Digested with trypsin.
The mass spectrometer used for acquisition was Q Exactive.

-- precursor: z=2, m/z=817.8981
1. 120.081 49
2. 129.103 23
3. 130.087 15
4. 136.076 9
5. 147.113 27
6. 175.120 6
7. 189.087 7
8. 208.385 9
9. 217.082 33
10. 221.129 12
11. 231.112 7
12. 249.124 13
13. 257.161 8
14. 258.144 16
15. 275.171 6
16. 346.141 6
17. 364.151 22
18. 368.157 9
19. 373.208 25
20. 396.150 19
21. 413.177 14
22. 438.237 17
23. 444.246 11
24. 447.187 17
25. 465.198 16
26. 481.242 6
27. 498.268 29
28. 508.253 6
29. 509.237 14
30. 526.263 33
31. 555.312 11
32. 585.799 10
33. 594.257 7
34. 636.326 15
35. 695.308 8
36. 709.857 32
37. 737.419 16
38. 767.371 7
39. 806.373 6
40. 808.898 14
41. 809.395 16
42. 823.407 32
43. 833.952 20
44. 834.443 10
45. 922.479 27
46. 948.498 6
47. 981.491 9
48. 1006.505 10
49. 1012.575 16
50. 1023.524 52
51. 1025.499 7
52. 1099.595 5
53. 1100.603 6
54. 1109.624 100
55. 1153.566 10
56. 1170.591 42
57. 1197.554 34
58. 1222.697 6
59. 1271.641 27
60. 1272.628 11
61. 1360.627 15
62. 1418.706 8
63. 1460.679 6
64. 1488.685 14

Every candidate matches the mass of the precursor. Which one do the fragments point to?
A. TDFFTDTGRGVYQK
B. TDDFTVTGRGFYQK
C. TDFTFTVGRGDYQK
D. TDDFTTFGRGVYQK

(C)

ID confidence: almost certain, 99%
Peak annotations: imm F at 120.081; y1-H2O at 129.103; y1-NH3 at 130.087; imm Y at 136.076; y1 at 147.113; a2 at 189.087; b2 at 217.082; internal-FT-CO at 221.129; internal-FT-H2O at 231.112; internal-FT at 249.124; y2-H2O at 257.161; y2-NH3 at 258.144; y2 at 275.171; b3-H2O at 346.141; b3 at 364.151; y3 at 438.237; b4-H2O at 447.187; b4 at 465.198; y10++ at 585.799; b5-H2O at 594.257; y11++ at 636.326; b6-H2O at 695.308; y12++ at 709.857; y13++ at 767.371; y7-NH3 at 806.373; precursor-H2O++ at 808.898; precursor-H2O++ iso1 at 809.395; y7 at 823.407; y8 at 922.479; y9-NH3 at 1006.505; y9 at 1023.524; b9 at 1025.499; y10-NH3 at 1153.566; y10 at 1170.591; b11 at 1197.554; y11 at 1271.641; b12 at 1360.627; y12 at 1418.706; a13 at 1460.679; b13 at 1488.685